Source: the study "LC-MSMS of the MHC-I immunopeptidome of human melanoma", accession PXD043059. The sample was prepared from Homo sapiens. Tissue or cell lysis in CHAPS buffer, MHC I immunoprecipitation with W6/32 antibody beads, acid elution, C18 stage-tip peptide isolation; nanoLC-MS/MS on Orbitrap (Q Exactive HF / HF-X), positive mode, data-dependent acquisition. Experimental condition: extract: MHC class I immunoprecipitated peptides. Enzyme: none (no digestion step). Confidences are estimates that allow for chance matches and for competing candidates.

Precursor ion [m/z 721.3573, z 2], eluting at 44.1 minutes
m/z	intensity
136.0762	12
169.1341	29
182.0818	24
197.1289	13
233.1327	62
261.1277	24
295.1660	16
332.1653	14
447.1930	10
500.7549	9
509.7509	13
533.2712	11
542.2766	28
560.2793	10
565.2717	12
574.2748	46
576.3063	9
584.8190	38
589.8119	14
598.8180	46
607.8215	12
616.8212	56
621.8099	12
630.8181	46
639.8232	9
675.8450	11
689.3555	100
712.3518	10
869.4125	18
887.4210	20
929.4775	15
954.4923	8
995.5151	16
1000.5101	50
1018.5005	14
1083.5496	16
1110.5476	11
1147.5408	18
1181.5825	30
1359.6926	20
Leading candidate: M(ox)LADRKGTEELY
Probability: 99%
Mods: oxidation on M1
Calculated monoisotopic mass: 1440.6919 Da
Cleavages seen: 6 of 11
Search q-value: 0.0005
Taxon: Homo sapiens
Measured neutral mass: 1440.700 Da
Order not fixed by the main ion series: M1-L2, R5-E9
Identified fragments: 136.0762 = immonium Y; 182.0818 = y1; 197.1289 = b2-64; 233.1327 = a2; 261.1277 = b2; 295.1660 = y2; 332.1653 = b3; 447.1930 = b4; 500.7549 = b9-18(2+); 509.7509 = b9(2+); 565.2717 = b10-18(2+); 574.2748 = b10(2+); 621.8099 = b11-18(2+); 630.8181 = b11(2+); 689.3555 = p-64(2+); 712.3518 = p-18(2+); 995.5151 = y8; 1018.5005 = b9; 1083.5496 = b10-64; 1110.5476 = y9; 1147.5408 = b10; 1181.5825 = y10